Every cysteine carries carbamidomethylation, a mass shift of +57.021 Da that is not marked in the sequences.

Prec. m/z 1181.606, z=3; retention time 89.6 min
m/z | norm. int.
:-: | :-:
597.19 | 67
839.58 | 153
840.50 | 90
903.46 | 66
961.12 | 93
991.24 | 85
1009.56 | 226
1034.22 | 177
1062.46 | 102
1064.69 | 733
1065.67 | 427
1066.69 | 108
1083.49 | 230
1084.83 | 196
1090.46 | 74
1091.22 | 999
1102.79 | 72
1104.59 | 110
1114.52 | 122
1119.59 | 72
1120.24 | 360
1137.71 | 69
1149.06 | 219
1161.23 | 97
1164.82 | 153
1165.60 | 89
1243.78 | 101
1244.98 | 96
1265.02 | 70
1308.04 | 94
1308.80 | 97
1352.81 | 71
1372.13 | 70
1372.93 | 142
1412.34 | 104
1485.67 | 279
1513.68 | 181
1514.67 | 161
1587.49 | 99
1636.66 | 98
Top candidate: VSSPFGPQEQSAYVFIRDAAAEKPGAPGSPLNVR - 0.90
Chemical formula: C158H244N44O49; Calculated mass: 3541.7954 Da; Explained intensity: 34%; Protein match: Myomesin-3 (Myom3, A2ABU4); Position in protein: 348-381; Observed mass: 3541.796 Da
Fragment matches:
839.58 y8
840.50 y8+i
903.46 y18^2
1064.69 y11
1065.67 y11+i
1083.49 y21^2
1102.79 b21-H2O^2
1119.59 y32^3
1164.82 y22^2
1243.78 y24^2
1308.04 y25^2 or b25-H2O^2
1352.81 b26^2
1372.13 y26^2

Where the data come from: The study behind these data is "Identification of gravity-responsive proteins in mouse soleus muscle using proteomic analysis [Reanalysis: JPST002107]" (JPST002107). The sample analysed here came from Mus musculus. Proteolysis: trypsin. Recorded on LTQ Orbitrap Elite. Fragment masses are of low resolution, good to about 0.5 m/z.